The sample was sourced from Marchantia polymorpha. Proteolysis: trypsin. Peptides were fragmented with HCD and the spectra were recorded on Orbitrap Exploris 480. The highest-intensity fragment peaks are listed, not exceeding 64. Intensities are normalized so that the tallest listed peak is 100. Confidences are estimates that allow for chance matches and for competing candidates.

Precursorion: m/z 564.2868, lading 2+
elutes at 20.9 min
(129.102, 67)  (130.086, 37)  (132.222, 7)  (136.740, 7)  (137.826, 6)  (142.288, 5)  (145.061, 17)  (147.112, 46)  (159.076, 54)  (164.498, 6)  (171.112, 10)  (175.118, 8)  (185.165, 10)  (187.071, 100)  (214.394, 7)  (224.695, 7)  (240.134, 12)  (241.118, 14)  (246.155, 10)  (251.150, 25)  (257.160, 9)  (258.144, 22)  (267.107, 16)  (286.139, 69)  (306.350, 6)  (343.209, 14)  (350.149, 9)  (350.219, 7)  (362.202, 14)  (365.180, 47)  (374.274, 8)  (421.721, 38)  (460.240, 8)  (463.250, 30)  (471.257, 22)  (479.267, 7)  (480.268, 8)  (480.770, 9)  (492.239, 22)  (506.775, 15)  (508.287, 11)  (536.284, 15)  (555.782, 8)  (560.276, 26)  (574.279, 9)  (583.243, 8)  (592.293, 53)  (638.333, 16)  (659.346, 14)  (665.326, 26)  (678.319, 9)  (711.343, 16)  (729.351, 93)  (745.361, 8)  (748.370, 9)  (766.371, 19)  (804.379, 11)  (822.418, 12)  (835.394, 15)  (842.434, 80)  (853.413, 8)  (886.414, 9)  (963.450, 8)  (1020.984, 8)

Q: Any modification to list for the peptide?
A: The answer is no.

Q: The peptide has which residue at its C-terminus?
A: Lysine, written K.

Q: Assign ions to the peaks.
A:
y(1)-H2O	129.102
y(1)-NH3	130.086
y(1)	147.112
a(2)	159.076
int. AV	171.112
b(2)	187.071
int. LH	251.150
y(2)-H2O	257.160
a(3)	258.144
int. HE	267.107
b(3)	286.139
int. VLH	350.219
y(3)	362.202
y(6) 2+	365.180
y(7) 2+	421.721
y(4)	463.250
y(8) 2+	471.257
y(9) 2+	506.775
a(5)	508.287
b(5)	536.284
y(5)-H2O	574.279
y(5)	592.293
b(6)	665.326
y(6)-H2O	711.343
y(6)	729.351
b(7)	766.371
b(8)-H2O	835.394
y(7)	842.434
b(9)-H2O	963.450

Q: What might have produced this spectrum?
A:
#1 DAVLHETSQK (secure, 99%)

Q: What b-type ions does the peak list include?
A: b2, b3, b5, b6 and b7.

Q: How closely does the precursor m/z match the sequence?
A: Theory gives m/z 564.2882; the error is then -2.5 ppm.

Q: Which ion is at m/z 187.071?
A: Peak m/z 187.071 -> b(2): the first 2 residues (DA), charge 1+.